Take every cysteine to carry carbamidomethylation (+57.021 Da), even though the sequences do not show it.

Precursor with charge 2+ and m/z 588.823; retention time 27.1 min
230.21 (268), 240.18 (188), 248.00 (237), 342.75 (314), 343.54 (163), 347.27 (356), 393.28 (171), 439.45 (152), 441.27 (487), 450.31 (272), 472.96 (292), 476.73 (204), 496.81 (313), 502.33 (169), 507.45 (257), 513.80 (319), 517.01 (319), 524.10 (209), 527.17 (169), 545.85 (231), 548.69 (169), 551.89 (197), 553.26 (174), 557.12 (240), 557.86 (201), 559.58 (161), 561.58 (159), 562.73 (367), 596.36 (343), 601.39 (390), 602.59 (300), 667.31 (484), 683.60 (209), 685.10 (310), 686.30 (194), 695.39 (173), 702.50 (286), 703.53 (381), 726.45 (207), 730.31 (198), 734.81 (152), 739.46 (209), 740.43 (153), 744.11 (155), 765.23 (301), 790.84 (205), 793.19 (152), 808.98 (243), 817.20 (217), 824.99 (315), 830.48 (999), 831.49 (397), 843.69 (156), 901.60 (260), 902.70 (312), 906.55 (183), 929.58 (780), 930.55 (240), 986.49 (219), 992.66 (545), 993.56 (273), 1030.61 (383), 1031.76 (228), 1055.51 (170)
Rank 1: (+27.99)-RPGVYTQVTK
Confidence in the match: 80%
Ion assignments: 230.21 is y2-H2O | 347.27 is y3 | 496.81 is y9^2 | 601.39 is b5 | 702.50 is b6 | 739.46 is y6 | 830.48 is b7 | 831.49 is b7 13C | 901.60 is a8 | 929.58 is b8 | 930.55 is b8 13C | 992.66 is y9 | 993.56 is y9 13C | 1030.61 is b9 | 1031.76 is b9 13C

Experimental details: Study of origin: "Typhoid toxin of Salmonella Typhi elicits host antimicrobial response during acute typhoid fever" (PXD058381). The biological source of the sample is Homo sapiens. Experimental condition: material: blood plasma, immunodepleted of 14 abundant proteins. The digesting enzyme was trypsin. The instrument in this experiment was LTQ Orbitrap Elite; ions were fragmented by CID. Expect fragment mass errors of up to 0.5 m/z.